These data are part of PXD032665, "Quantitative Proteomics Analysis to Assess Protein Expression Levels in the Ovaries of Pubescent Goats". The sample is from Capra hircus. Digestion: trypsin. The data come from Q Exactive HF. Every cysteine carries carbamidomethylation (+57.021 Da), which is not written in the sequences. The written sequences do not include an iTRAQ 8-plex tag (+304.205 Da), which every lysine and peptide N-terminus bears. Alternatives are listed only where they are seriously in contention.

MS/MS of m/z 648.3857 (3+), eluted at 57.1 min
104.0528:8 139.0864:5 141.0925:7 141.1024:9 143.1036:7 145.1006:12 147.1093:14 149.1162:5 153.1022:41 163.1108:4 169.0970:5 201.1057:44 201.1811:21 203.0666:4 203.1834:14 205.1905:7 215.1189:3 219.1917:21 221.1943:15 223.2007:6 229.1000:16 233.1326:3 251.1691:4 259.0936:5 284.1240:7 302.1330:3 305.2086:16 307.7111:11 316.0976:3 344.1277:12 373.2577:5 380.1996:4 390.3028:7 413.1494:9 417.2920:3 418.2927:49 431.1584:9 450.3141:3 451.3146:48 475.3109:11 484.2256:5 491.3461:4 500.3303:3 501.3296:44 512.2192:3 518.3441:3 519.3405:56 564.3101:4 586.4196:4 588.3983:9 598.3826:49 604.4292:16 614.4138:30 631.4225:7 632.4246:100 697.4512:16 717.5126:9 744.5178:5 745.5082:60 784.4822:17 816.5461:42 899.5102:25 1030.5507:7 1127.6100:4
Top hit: LTLLAPMN(+0.98)SVFK
Posterior probability: 99%
Alternatives: none
Elemental formula: C76[13C]14H151N19[15N]2O23S
Calculated monoisotopic mass: 1942.1423 Da
Precursor error: -3.6 ppm
Share of listed intensity explained: 72%
Bond coverage: 11 of 11
Protein: Transforming growth factor-beta-induced protein ig-h3 (TGFBI, A0A452DR78)
Location: 410-421
Residues whose order the peaks leave open: none
Annotated peaks:
104.0528 8 immonium M
139.0864 5 none
141.0925 7 none
141.1024 9 int(AP-CO)
143.1036 7 none
145.1006 12 none
147.1093 14 none
149.1162 5 none
153.1022 41 none
163.1108 4 none
169.0970 5 int(AP)
201.1057 44 int(PM-CO)
201.1811 21 none
203.0666 4 int(N(+0.98)S)
203.1834 14 none
205.1905 7 none
215.1189 3 none
219.1917 21 none
221.1943 15 none
223.2007 6 none
229.1000 16 int(PM)
233.1326 3 none
251.1691 4 none
259.0936 5 none
284.1240 7 int(N(+0.98)SV-H2O)
302.1330 3 int(N(+0.98)SV)
305.2086 16 intact tag
307.7111 11 none
316.0976 3 none
344.1277 12 int(PMN(+0.98))
373.2577 5 none
380.1996 4 none
390.3028 7 a1
413.1494 9 none
417.2920 3 none
418.2927 49 b1
431.1584 9 int(PMN(+0.98)S)
450.3141 3 none
451.3146 48 y1
475.3109 11 none
484.2256 5 none
491.3461 4 a2
500.3303 3 none
501.3296 44 b2-H2O
512.2192 3 none
518.3441 3 none
519.3405 56 b2
564.3101 4 y7(2+)
586.4196 4 none
588.3983 9 none
598.3826 49 y2
604.4292 16 a3
614.4138 30 b3-H2O
631.4225 7 none
632.4246 100 b3
697.4512 16 y3
717.5126 9 a4
744.5178 5 none
745.5082 60 b4
784.4822 17 y4
816.5461 42 b5
899.5102 25 y5
1030.5507 7 y6
1127.6100 4 y7